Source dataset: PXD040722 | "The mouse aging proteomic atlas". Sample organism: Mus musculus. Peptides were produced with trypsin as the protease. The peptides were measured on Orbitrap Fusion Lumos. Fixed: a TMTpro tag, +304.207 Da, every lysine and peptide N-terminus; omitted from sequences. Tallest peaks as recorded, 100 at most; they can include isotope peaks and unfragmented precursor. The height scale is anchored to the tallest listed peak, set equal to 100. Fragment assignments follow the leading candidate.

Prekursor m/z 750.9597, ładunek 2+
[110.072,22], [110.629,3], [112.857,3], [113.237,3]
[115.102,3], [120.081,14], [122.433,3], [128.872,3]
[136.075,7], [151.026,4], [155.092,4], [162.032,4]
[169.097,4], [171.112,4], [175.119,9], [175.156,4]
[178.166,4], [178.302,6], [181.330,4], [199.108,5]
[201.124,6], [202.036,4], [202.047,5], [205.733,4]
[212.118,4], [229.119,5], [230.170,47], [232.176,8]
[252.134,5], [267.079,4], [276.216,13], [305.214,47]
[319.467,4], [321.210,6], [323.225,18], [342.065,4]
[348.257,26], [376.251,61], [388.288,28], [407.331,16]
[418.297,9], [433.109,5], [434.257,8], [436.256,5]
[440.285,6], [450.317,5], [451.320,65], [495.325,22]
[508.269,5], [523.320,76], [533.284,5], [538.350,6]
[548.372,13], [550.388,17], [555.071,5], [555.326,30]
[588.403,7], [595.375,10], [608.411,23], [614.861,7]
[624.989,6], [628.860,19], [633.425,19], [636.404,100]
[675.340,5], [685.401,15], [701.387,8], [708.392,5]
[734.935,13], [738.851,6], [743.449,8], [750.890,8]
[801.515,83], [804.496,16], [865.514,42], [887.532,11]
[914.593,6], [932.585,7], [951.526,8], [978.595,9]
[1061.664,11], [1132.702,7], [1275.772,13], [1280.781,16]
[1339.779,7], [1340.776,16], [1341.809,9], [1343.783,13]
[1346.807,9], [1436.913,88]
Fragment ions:
ion	m/z
y1	451.320
y2	550.388
y5	865.514
y6	978.595
b1	376.251
b2	523.320
b3	636.404
b5	804.496
b6	951.526
y3-64	633.425
y5-64	801.515
y6-64	914.593
y7-64	1061.664
b6-64	887.532
a1	348.257
a2	495.325
a3	608.411
F immonium	120.081
intact tag	305.214
Rank 1: AFLPAM(+15.99)VK 99%
Formula: C58[13C]14H119N11[15N]4O16S
Calculated monoisotopic mass: 1499.9031 Da
Error: +1.2 ppm
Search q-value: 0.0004
Residues whose order the peaks leave open: P4-A5